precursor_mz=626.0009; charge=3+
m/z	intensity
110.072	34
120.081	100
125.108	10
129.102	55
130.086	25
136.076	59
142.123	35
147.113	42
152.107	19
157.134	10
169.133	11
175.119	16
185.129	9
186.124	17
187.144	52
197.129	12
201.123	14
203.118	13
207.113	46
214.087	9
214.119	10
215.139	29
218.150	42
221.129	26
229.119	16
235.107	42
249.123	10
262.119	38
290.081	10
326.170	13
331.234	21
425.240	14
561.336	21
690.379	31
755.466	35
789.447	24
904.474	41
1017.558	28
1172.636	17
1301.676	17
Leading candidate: LTFNVEC[Carbamidomethyl]EKPDIVIAK
Confidence in the match: 90%
Mods: carbamidomethylation on C7
Chemical formula: C84H138N20O26S
Error: -0.2 ppm
Bonds covered: 7 of 15
Measured neutral mass: 1874.981 Da
Specificity: one end was not made by the enzyme
What each peak is:
147.113	y1
218.150	y2
331.234	y3
755.466	y7
1172.636	y10
1301.676	y11
215.139	b2
129.102	y1-H2O
130.086	y1-NH3
201.123	y2-NH3
197.129	b2-H2O
187.144	a2
326.170	internal PDI
425.240	internal PDIV
120.081	imm(F)

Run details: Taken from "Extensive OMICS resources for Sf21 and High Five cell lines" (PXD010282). The study covers Spodoptera frugiperda and Trichoplusia ni. Conditions of this sample: strain: Sf21; material: cells; extract: tryptic peptides, high pH reversed-phase prefractionated; method: MaxQuant Andromeda peak list, HCD FTMS. The digesting enzyme was trypsin. The software merged each recognised isotope cluster into one peak at charge 1.